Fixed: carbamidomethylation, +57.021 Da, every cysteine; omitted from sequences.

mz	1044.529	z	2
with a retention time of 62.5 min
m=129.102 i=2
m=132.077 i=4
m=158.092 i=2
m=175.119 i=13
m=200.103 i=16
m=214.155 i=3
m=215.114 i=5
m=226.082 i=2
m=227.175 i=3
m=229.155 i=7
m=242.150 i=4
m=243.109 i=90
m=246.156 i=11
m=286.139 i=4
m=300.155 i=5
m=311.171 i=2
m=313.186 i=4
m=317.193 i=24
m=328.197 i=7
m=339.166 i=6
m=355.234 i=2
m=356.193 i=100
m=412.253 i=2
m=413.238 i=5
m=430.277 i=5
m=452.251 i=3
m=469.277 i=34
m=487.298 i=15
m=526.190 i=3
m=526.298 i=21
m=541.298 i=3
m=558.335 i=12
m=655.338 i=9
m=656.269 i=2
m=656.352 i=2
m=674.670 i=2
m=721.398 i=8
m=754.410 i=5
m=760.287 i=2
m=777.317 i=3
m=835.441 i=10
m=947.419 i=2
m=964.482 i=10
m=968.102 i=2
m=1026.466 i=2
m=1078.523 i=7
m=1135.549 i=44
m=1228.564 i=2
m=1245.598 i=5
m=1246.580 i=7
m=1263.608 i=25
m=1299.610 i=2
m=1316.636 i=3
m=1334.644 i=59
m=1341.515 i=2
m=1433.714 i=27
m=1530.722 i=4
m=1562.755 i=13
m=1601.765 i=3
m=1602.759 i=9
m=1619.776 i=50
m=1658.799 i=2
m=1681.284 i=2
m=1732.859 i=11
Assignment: [+43.0058]-AQLLGEVAQGNENYAGIAAR (confident)
Modified residues: carbamylation on the N-terminus
Calculated mass: 2087.0396 Da
Explained intensity: 94%
Bonds covered: 18 of 19
Source protein: Talin-1 (TLN1, Q9Y490)
Position in protein: 1103-1122
Species: Homo sapiens
Observed mass: 2087.043 Da
Order not shown by the fragments: A1-Q2
Assigned peaks: 356.193 -> b3, 243.109 -> b2, 1334.644 -> y13, 1619.776 -> y16, 1135.549 -> y11, 469.277 -> b4, 1433.714 -> y14, 1263.608 -> y12, 317.193 -> y3, 526.298 -> b5, 200.103 -> internal AQ, 487.298 -> y5, 1562.755 -> y15, 175.119 -> y1, 558.335 -> y6, 246.156 -> y2, 1732.859 -> y17, 835.441 -> y8, 964.482 -> y9, 1602.759 -> y16-NH3, 655.338 -> b6, 721.398 -> y7, 328.197 -> a3, 1246.580 -> y12-NH3, 1078.523 -> y10, 339.166 -> b3-NH3, 215.114 -> a2, 300.155 -> internal LGE, 754.410 -> b7, 430.277 -> y4, 1245.598 -> y12-H2O, 413.238 -> internal LLGE, 242.150 -> internal QL, 313.186 -> internal AGIA, 286.139 -> internal GEV, 1530.722 -> b14, 214.155 -> internal QL-CO, 452.251 -> b4-NH3, 1601.765 -> b15, 227.175 -> internal LL, 1316.636 -> y13-H2O, 412.253 -> internal QLLG, 158.092 -> y1-NH3, 355.234 -> internal QLL, 226.082 -> b2-NH3

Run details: The analysed material came from Homo sapiens. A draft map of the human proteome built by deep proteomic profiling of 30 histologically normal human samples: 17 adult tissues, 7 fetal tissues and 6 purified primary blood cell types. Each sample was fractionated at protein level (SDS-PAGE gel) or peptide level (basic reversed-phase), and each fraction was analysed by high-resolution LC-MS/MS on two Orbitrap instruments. The method of fragmentation was HCD.